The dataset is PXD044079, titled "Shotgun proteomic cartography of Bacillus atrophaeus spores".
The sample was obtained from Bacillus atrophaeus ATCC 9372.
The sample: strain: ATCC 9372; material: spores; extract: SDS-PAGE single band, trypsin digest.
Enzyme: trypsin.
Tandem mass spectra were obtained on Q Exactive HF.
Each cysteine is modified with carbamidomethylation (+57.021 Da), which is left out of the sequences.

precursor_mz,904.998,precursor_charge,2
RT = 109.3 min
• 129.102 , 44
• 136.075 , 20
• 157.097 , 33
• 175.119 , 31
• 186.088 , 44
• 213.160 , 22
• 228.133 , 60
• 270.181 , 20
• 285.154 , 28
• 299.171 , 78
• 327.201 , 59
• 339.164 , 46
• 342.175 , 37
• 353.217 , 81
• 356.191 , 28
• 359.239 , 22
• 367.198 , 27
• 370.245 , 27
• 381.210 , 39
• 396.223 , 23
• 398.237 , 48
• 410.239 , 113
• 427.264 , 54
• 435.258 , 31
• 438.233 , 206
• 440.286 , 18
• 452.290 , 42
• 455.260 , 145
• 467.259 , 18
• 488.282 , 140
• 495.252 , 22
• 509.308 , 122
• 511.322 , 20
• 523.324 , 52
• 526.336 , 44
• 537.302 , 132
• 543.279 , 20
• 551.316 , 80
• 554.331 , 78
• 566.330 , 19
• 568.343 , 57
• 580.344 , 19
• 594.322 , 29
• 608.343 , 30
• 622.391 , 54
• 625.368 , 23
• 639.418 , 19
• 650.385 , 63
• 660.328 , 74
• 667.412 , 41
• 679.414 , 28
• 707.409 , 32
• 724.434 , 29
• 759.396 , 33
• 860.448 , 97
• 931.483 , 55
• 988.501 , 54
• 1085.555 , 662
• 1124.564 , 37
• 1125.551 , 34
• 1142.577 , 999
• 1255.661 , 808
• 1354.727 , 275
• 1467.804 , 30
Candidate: GVANLVLGPGATVGDELAR
Confidence: near certain, 99%
Monoisotopic mass: 1807.9792 Da; Bonds covered: 15 of 18; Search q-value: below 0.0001; Protein's organism: Bacillus atrophaeus
Explained peaks: y12 1142.577, y13 1255.661, y11 1085.555, y14 1354.727, b5-NH3 438.233, b5 455.260, y4 488.282, b6-NH3 537.302, y8 860.448, int(ANL) 299.171, b6 554.331, y6 660.328, b7-NH3 650.385, b3 228.133, int(NLV) 327.201, y9 931.483, a5 427.264, y10 988.501, int(VANL) 398.237, a6 526.336, int(AN) 186.088, a2 129.102, b7 667.412, b4 342.175, y12-H2O 1124.564, y12-NH3 1125.551, b2 157.097, y7 759.396, b8-NH3 707.409, y1 175.119, y15 1467.804, b8 724.434, int(VAN) 285.154, int(LV) 213.160, y3 359.239, y11++ 543.279, int(VLG) 270.181, a7 639.418, int(NLVL) 440.286